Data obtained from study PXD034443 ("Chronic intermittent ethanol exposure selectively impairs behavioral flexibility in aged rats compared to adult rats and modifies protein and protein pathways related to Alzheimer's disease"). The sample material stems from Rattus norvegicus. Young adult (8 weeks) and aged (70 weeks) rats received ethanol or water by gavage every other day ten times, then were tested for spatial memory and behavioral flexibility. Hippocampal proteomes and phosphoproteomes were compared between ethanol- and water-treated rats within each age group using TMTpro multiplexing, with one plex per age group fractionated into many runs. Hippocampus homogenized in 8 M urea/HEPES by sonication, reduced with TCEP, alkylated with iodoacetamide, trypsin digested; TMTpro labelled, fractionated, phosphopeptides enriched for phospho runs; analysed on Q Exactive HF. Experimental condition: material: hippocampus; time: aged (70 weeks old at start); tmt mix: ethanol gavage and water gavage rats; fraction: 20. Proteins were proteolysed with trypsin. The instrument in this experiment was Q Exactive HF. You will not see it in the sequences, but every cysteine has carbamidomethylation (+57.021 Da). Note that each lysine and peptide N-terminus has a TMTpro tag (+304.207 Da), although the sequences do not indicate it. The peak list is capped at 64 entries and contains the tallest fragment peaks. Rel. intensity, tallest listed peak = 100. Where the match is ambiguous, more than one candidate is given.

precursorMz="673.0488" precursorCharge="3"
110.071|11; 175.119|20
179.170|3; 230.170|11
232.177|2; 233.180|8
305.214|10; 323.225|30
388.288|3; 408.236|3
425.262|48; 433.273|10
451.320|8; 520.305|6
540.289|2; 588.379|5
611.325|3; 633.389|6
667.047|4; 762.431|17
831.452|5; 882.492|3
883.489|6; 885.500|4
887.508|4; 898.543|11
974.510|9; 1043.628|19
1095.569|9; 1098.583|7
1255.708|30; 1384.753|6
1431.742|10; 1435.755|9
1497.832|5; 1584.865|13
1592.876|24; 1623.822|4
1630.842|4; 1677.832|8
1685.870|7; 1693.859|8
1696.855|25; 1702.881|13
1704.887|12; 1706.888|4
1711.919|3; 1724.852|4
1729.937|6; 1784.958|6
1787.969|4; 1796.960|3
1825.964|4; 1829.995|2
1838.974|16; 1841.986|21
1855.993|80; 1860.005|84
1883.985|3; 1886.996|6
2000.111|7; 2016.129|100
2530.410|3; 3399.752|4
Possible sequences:
1. QSLEPDKADHIR (confidence 99%)
Modified residues: only the fixed ones
Precursor error: -0.2 ppm
Matched intensity: 31%
Backbone bonds with an ion: 10 of 11
Observed mass: 2016.125 Da
Identified fragments: 110.071: imm(H) | 175.119: y1 | 305.214: intact tag | 408.236: y3-NH3 | 425.262: y3 | 433.273: b1 | 520.305: b2 | 540.289: y4 | 611.325: y5 | 633.389: b3 | 667.047: prec-H2O 3+ | 762.431: b4 | 831.452: internal PDKAD | 974.510: b6 | 1043.628: y6 | 1255.708: y8 | 1384.753: y9 | 1497.832: y10 | 1584.865: y11 | 1592.876: b9 | 1711.919: b10-H2O | 1729.937: b10